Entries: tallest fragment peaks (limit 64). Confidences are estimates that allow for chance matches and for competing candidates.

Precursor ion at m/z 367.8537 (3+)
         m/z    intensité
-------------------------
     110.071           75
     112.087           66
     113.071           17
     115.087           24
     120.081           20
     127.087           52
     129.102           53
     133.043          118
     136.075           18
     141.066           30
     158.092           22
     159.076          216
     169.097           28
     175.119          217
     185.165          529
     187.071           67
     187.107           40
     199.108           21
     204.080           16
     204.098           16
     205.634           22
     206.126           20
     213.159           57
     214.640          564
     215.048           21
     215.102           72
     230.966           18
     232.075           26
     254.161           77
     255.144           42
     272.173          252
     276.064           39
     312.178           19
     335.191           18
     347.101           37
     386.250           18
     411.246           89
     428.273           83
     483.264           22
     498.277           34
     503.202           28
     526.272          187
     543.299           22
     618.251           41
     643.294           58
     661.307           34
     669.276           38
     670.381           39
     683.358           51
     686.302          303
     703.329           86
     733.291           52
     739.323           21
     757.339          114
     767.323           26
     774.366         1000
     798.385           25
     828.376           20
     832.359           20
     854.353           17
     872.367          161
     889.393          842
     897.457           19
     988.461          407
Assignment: LVDAC[+57.0215]DRPR
Confidence: 0.99
Mods: carbamidomethylation on C5
Molecular formula: C44H76N16O15S
Calculated monoisotopic mass: 1100.5397 Da
Cleavages seen: 8 of 8
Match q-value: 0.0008
Protein match: small monomeric GTPase (LOC118268202, A0A2H1WAN2)
Precursor neutral mass: 1100.539 Da
Fragment matches: 175.119 y1, 272.173 y2, 428.273 y3, 214.640 y3^2+, 543.299 y4, 703.329 y5, 774.366 y6, 889.393 y7, 988.461 y8, 213.159 b2, 158.092 y1-17, 254.161 y2-18, 255.144 y2-17, 411.246 y3-17, 206.126 y3-17^2+, 526.272 y4-17, 686.302 y5-17, 757.339 y6-17, 872.367 y7-17, 185.165 a2, 159.076 int(DA-28), 187.071 int(DA), 187.107 int(VD-28), 204.080 int(AC[+57.0215]-28), 215.102 int(VD), 232.075 int(AC[+57.0215]), 276.064 int(C[+57.0215]D), 347.101 int(DAC[+57.0215]), 503.202 int(AC[+57.0215]DR), 112.087 imm(R-17), 133.043 imm(C(cam))

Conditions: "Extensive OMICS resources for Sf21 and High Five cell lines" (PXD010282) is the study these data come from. Organisms in this study: Spodoptera frugiperda and Trichoplusia ni. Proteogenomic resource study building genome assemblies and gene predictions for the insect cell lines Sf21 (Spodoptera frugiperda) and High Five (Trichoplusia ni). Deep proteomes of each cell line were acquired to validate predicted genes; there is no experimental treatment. Recorded for this sample: strain: Sf21; material: cells; extract: tryptic peptides, high pH reversed-phase prefractionated; method: MaxQuant Andromeda peak list, HCD FTMS. Peptides were produced with trypsin as the protease. The software merged each recognised isotope cluster into one peak at charge 1.